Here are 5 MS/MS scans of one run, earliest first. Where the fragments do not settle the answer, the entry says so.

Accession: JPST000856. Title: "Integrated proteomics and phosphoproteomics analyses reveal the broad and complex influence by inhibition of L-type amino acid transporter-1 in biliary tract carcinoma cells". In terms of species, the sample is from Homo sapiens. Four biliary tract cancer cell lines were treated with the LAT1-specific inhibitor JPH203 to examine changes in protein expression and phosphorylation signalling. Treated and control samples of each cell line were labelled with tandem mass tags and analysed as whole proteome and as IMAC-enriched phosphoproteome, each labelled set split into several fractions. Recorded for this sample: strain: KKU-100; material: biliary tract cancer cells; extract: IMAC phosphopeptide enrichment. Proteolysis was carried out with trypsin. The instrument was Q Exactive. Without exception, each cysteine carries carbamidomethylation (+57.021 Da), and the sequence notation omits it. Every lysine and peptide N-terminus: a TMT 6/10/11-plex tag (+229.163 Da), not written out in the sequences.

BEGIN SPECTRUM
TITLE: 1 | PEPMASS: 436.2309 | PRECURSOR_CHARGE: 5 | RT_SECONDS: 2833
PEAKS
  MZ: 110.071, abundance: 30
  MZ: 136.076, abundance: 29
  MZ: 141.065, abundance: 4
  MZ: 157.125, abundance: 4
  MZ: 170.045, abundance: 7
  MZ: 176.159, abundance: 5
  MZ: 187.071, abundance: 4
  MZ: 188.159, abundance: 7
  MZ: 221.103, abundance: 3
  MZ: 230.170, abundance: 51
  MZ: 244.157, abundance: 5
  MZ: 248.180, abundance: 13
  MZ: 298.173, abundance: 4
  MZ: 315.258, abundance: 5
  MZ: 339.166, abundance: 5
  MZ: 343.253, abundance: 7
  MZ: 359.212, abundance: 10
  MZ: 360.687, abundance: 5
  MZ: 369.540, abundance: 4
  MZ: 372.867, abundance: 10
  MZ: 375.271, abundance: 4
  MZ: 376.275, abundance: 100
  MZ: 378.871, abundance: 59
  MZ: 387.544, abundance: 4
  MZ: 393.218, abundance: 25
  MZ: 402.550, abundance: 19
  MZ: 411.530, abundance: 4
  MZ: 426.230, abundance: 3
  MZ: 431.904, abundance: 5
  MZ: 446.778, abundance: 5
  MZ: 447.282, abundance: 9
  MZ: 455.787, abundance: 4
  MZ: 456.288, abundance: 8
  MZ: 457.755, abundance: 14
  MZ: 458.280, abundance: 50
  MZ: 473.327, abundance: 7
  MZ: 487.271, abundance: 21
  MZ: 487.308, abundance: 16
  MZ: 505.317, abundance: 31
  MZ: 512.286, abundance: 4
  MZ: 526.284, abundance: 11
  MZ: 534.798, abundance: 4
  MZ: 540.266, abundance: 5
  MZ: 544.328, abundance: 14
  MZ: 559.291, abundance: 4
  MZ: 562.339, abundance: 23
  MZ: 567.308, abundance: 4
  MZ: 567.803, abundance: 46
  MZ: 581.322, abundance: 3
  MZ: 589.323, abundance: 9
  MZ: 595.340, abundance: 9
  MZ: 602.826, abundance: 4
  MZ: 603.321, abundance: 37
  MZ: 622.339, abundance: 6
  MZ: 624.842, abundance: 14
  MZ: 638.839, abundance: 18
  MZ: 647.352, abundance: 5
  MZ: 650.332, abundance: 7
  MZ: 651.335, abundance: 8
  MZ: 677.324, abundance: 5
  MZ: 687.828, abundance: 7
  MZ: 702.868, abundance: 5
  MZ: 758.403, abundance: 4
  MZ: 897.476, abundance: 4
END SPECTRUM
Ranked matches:
* IDHYRHT(ph)AAQLGEK	firm
Intensity explained: 61%
Organism: Homo sapiens
Stretches of unproven order: Q10-L11
Fragment annotation: 376.275 y1, 505.317 y2, 562.339 y3, 343.253 b1, 458.280 b2, 595.340 b3, 298.173 b3++, 758.403 b4, 457.755 b5++, 526.284 b6++, 411.530 b7+++, 687.828 b9++, 487.308 y2-H2O, 244.157 y2-H2O++, 544.328 y3-H2O, 897.476 b5-NH3, 567.803 b7-H3PO4++, 603.321 b8-H3PO4++, 638.839 b9-H3PO4++, 702.868 b10-H3PO4++, 315.258 a1, 187.071 internal-GE, 110.071 imm H, 136.076 imm Y, 230.170 cleaved tag

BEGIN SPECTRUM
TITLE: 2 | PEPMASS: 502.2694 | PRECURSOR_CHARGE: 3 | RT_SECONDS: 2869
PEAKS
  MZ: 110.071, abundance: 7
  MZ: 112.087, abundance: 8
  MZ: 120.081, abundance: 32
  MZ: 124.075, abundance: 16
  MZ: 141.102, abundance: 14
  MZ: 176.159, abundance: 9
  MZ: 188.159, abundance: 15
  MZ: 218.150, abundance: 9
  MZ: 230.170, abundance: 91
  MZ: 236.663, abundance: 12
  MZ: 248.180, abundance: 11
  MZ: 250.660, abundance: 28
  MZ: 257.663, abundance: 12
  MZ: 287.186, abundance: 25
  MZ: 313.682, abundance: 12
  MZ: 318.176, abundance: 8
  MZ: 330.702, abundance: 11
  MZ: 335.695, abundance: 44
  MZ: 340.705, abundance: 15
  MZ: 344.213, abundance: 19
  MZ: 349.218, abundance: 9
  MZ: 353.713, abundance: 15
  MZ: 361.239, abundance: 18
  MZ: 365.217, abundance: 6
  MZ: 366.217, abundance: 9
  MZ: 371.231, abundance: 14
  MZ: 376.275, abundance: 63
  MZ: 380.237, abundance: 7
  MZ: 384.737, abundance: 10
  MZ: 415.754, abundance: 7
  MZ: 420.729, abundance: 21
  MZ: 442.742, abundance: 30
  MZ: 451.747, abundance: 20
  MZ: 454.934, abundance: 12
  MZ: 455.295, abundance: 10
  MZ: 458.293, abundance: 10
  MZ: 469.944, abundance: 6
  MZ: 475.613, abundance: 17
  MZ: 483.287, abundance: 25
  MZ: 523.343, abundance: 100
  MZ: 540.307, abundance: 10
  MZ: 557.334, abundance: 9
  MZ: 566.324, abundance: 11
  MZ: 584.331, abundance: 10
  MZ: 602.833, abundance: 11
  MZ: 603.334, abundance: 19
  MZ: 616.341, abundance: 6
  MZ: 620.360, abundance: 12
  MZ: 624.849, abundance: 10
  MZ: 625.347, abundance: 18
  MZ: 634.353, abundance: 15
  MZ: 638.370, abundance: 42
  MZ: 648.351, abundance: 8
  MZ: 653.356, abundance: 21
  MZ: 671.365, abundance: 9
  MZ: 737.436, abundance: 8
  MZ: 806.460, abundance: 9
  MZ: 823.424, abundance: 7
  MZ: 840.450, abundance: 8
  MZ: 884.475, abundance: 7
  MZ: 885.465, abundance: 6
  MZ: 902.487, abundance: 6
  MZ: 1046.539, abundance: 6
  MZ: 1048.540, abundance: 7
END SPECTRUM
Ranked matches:
* NRTS(ph)VDFK	firm
Intensity explained: 49%
Organism: Homo sapiens
Stretches of unproven order: T3-S4
Fragment annotation: 376.275 y1, 523.343 y2, 638.370 y3, 737.436 y4, 344.213 b1, 250.660 b2++, 620.360 y3-H2O, 806.460 y5-H3PO4, 483.287 b2-NH3, 584.331 b3-NH3, 335.695 b4-H3PO4++, 884.475 b6-H3PO4, 442.742 b6-H3PO4++, 112.087 imm R-NH3, 120.081 imm F, 230.170 cleaved tag

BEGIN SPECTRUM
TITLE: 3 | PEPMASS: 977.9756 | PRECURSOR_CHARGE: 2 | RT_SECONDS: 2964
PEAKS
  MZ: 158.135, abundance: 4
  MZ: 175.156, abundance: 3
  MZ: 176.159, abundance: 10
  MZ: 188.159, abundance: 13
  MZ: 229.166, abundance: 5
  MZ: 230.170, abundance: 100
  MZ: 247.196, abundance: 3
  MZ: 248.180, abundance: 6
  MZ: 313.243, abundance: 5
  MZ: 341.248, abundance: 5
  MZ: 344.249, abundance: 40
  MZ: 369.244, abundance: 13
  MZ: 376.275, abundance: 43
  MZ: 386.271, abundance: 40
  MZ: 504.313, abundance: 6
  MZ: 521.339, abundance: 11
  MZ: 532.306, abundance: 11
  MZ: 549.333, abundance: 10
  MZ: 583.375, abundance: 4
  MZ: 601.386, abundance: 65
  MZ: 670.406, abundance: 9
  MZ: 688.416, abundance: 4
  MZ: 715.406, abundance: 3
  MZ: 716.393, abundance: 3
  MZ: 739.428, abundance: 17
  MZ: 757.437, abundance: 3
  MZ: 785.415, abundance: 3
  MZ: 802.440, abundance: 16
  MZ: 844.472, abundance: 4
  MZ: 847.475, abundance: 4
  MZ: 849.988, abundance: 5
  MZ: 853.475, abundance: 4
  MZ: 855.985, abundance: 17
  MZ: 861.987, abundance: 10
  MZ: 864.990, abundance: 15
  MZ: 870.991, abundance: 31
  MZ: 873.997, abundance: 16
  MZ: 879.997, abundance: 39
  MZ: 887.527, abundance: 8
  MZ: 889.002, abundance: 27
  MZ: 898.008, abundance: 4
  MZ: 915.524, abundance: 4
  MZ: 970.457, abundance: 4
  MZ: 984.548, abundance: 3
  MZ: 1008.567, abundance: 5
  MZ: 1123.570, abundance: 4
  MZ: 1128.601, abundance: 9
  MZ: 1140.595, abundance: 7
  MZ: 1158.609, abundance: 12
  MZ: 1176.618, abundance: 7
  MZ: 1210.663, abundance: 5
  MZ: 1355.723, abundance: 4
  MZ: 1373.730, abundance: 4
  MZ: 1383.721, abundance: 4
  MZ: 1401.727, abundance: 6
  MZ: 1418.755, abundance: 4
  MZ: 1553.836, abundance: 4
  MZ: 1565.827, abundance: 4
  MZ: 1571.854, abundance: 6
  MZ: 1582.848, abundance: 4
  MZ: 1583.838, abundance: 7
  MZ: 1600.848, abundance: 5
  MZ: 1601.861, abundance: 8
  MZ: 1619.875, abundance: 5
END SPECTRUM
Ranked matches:
* RYPSS(ph)ISS(ph)SPQK	tentative
* RYPSS(ph)ISSS(ph)PQK	speculative
* RYPSS(ph)IS(ph)SSPQK	speculative
* RYPS(ph)SISS(ph)SPQK	speculative
Organism: Homo sapiens
Fragment annotation under the best match: 376.275 y1, 601.386 y3, 688.416 y4, 386.271 b1, 549.333 b2, 583.375 y3-H2O, 670.406 y4-H2O, 757.437 y5-H3PO4, 844.472 y6-H3PO4, 532.306 b2-NH3, 715.406 b4-H2O, 716.393 b4-NH3, 802.440 b5-H3PO4, 915.524 b6-H3PO4, 521.339 a2, 230.170 cleaved tag

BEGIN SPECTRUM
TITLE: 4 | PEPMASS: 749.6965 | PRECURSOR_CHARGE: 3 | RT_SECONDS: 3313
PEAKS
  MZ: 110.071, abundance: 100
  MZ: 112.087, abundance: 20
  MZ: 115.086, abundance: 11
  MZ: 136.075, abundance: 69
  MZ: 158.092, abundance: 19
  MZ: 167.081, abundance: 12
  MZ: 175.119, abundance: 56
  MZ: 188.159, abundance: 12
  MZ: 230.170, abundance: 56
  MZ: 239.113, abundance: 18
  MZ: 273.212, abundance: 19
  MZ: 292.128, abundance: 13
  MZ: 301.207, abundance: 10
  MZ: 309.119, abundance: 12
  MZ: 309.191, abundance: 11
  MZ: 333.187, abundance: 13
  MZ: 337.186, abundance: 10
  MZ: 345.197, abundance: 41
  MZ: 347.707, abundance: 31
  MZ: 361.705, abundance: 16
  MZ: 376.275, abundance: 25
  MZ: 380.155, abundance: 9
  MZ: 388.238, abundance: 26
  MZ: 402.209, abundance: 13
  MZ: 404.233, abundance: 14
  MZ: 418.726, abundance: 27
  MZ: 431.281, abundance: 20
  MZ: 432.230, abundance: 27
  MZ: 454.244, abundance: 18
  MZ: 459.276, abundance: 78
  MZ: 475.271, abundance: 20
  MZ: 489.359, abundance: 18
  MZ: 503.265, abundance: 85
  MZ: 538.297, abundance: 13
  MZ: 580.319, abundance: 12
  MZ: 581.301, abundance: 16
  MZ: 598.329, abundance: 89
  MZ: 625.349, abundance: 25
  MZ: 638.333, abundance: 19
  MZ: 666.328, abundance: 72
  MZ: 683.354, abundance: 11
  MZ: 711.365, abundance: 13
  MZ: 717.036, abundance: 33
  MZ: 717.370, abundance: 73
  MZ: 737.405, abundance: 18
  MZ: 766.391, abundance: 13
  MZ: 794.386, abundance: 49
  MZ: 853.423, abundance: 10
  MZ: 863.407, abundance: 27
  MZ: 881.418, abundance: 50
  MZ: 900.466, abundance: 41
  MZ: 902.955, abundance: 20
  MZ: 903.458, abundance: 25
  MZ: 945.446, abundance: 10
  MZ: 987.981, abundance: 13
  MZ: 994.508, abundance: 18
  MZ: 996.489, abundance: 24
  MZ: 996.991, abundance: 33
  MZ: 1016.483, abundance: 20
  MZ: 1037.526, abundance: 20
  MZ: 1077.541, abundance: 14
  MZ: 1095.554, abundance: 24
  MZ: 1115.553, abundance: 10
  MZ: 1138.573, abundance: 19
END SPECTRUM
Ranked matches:
* DSAYQSITHYRPVS(ph)ASR	firm
Intensity explained: 62%
Organism: Homo sapiens
Stretches of unproven order: H9-S14, A15-S16
Fragment annotation: 175.119 y1, 333.187 y3, 345.197 b1, 432.230 b2, 503.265 b3, 666.328 b4, 794.386 b5, 881.418 b6, 994.508 b7, 1095.554 b8, 158.092 y1-NH3, 402.209 y4-H3PO4, 598.329 y6-H3PO4, 902.955 y16-H3PO4++, 863.407 b6-H2O, 1077.541 b8-H2O, 404.233 a2, 475.271 a3, 638.333 a4, 766.391 a5, 853.423 a6, 717.036 parent-H3PO4+++, 239.113 internal-TH, 292.128 internal-YQ, 110.071 imm H, 112.087 imm R-NH3, 136.075 imm Y, 230.170 cleaved tag, 717.370 parent-H3PO4+++ 13C, 903.458 y16-H3PO4++ 13C

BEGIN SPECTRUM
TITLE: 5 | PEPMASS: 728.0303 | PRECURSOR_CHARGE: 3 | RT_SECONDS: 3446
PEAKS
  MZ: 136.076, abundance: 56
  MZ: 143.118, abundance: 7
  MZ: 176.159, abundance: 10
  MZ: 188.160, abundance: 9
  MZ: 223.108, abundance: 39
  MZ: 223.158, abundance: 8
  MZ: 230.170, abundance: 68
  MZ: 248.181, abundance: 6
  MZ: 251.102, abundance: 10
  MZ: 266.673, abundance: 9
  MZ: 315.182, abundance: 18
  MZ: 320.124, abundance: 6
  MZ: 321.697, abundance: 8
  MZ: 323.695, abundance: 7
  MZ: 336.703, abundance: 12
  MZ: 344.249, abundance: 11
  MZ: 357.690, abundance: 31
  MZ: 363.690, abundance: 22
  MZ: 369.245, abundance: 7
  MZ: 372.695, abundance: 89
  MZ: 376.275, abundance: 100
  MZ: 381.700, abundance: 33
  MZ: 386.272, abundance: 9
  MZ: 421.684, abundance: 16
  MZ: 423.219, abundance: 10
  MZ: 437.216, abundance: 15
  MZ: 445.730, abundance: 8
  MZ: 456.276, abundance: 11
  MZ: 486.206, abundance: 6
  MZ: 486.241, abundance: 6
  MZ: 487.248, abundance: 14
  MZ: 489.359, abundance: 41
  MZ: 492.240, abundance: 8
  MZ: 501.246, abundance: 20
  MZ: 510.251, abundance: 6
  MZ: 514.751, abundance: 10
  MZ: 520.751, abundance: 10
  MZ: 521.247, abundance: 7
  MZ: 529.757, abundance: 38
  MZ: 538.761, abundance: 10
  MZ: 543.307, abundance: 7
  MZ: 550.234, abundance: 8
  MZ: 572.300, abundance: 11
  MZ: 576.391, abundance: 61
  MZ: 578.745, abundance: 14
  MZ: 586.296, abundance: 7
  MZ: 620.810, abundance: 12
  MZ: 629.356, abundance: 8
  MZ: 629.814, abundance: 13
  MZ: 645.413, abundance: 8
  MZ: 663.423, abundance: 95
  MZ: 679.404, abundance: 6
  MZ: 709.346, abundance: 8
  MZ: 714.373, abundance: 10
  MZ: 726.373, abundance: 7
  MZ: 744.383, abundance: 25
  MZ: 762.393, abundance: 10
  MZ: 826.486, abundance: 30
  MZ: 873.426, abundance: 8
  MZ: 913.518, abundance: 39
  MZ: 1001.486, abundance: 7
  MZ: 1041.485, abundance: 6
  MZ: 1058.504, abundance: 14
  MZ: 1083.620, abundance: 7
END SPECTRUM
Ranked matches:
* RSSS(ph)DEQGLSYSSLK	good
* RSS(ph)SDEQGLSYSSLK	speculative
Intensity explained: 72%
Organism: Homo sapiens
Stretches of unproven order: S2-D5
Fragment annotation under the best match: 376.275 y1, 489.359 y2, 576.391 y3, 663.423 y4, 826.486 y5, 913.518 y6, 1083.620 y8, 386.272 b1, 421.684 b5++, 486.206 b6++, 550.234 b7++, 578.745 b8++, 645.413 y4-H2O, 456.276 b2-NH3, 543.307 b3-NH3, 629.356 b4-H3PO4, 315.182 b4-H3PO4++, 744.383 b5-H3PO4, 372.695 b5-H3PO4++, 873.426 b6-H3PO4, 437.216 b6-H3PO4++, 1001.486 b7-H3PO4, 501.246 b7-H3PO4++, 1058.504 b8-H3PO4, 529.757 b8-H3PO4++, 586.296 b9-H3PO4++, 629.814 b10-H3PO4++, 223.108 internal-SY-CO, 251.102 internal-SY, 136.076 imm Y, 230.170 cleaved tag